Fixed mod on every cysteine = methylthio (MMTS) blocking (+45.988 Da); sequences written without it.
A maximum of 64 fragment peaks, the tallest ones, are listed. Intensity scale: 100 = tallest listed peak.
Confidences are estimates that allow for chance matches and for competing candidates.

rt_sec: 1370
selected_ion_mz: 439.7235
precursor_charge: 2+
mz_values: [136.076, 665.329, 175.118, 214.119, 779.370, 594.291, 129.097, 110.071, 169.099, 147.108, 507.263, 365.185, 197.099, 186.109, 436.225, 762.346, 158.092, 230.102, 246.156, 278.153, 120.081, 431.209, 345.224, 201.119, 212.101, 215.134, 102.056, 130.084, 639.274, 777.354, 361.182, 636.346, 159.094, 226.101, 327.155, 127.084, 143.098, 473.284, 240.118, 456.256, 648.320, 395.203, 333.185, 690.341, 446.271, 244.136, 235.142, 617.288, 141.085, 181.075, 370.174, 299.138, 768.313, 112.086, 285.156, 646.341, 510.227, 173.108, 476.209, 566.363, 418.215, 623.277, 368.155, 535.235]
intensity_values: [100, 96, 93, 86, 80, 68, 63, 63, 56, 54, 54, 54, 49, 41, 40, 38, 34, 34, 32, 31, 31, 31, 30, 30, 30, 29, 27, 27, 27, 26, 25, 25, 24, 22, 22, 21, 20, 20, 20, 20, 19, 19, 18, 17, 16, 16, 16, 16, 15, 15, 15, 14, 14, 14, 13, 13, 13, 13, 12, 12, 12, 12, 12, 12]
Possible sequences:
* VNASAASMK 0.99
Modifications: none; Error: -0.3 ppm; Bond coverage: 7 of 8; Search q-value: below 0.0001; Protein's organism: Gallus gallus; Observed mass: 877.432 Da
Assigned peaks: y7 at 665.329 | b2 at 214.119 | y8 at 779.370 | y6 at 594.291 | y5 at 507.263 | y3 at 365.185 | y4 at 436.225 | y8-NH3 at 762.346 | y2 at 278.153 | parent-NH3^2 at 431.209 | y1-NH3 at 130.084 | b3 at 285.156 | y4-H2O at 418.215

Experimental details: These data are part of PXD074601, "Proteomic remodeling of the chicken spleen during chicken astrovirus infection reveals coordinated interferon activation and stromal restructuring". The sample was prepared from Gallus gallus. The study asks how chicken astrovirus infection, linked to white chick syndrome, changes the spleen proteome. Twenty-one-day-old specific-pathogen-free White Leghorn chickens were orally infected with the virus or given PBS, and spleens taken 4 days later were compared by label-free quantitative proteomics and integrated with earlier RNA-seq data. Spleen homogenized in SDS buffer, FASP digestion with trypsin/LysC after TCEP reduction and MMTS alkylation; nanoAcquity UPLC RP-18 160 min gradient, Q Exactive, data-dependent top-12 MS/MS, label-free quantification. Sample details: strain: specific-pathogen-free White Leghorn; material: spleen; time: 4 days post-infection. For digestion, trypsin was used. The mass spectrometer was Q Exactive.